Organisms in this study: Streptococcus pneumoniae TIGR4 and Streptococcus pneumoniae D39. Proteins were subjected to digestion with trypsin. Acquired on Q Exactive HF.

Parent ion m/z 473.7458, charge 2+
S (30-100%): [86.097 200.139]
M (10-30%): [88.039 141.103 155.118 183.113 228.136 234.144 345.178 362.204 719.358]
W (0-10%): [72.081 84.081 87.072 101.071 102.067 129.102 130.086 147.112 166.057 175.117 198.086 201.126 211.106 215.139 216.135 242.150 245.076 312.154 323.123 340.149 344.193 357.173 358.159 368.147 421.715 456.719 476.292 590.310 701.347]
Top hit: NIEDIQSK, very high, 99%
Formula: C39H67N11O16
Source protein: Nucleoid-associated bacterial family protein (SPD_0911, A0A0H2ZMU3)
Taxon: Streptococcus pneumoniae
Residues the ladder does not order: N1-I2, D4-I5
Fragment annotation: 147.112 [y1]; 234.144 [y2]; 362.204 [y3]; 590.310 [y5]; 719.358 [y6]; 228.136 [b2]; 357.173 [b3]; 129.102 [y1-H2O]; 130.086 [y1-NH3]; 216.135 [y2-H2O]; 344.193 [y3-H2O]; 345.178 [y3-NH3]; 701.347 [y6-H2O]; 211.106 [b2-NH3]; 340.149 [b3-NH3]; 200.139 [a2]; 242.150 [IQ internal]; 245.076 [ED internal]; 358.159 [IED internal]; 84.081 [imm K-NH3]; 86.097 [imm L/I]; 88.039 [imm D]; 101.071 [imm Q]